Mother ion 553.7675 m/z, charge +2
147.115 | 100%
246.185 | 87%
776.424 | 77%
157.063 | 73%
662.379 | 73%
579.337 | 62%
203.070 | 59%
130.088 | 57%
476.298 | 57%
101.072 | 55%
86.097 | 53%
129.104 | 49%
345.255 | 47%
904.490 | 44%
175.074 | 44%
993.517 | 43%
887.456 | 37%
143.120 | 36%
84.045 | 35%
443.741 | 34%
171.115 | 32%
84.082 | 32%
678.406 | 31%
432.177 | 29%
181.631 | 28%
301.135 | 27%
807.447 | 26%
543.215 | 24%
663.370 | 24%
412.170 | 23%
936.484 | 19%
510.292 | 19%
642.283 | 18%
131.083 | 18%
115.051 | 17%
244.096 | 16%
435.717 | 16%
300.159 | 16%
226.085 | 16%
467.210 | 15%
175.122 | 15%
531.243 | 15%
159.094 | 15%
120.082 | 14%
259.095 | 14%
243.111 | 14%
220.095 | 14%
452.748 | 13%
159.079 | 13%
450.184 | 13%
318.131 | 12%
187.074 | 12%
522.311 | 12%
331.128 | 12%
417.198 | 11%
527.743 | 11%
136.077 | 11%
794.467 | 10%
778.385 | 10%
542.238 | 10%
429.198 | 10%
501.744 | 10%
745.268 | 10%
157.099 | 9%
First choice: SDQNWMVVK
Probability: 99%
Modified residues: none; Chemical formula: C48H75N13O15S; Theoretical neutral mass: 1105.5226 Da; Mass error: -2.0 ppm; Matched intensity: 51%; Bonds covered: 7 of 8; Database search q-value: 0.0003
Interpreted peaks: 84.045 = Q-NH3 immonium, 84.082 = K-NH3 immonium, 101.072 = Q immonium, 129.104 = y1-H2O, 130.088 = y1-NH3, 147.115 = y1, 159.094 = W immonium, 175.074 = a2, 203.070 = b2, 246.185 = y2, 331.128 = b3, 345.255 = y3, 432.177 = int NWM, 452.748 = y7²⁺, 476.298 = y4, 501.744 = y8-NH3²⁺, 531.243 = int NWMV, 662.379 = y5, 745.268 = b6-NH3, 776.424 = y6, 887.456 = y7-NH3, 904.490 = y7

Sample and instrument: In terms of species, the sample is from Arabidopsis thaliana. The enzyme used for digestion was trypsin. Instrument = Orbitrap Fusion; fragmentation = HCD.